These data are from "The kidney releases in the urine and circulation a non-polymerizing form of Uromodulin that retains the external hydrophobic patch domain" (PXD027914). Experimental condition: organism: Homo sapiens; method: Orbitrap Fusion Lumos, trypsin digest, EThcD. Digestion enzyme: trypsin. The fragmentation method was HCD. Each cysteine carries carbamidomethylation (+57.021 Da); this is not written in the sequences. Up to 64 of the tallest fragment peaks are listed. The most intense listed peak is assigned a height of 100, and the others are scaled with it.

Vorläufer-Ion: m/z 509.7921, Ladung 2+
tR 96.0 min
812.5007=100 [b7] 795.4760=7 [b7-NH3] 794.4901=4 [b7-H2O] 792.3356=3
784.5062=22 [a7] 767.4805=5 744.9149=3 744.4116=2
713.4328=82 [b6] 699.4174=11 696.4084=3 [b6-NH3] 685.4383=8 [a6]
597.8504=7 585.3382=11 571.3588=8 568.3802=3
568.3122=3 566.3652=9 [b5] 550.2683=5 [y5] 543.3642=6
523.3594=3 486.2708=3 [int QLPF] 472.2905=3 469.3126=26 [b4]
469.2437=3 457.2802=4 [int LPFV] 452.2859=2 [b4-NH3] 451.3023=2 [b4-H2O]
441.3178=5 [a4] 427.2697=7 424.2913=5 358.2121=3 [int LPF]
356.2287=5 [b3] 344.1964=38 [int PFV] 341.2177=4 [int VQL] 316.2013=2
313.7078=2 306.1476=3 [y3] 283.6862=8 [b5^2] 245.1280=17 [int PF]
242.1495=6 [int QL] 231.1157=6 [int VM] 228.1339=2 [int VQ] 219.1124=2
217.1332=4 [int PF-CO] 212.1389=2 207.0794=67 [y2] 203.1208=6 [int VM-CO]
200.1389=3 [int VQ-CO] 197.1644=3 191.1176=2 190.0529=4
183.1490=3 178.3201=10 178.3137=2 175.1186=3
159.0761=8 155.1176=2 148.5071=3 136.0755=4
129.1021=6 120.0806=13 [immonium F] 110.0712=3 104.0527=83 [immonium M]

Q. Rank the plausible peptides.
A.
* KVQLPFVMG: 99%

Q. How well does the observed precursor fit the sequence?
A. The expected m/z is 509.7913, making the error +1.5 ppm.

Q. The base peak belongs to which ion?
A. m/z 812.5007 corresponds to b7, i.e. the first 7 residues (KVQLPFV), charge 1+.

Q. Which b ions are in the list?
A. b3, b4, b5, b6 and b7.

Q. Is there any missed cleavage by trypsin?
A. Missed cleavages: 1; C-terminal to K1.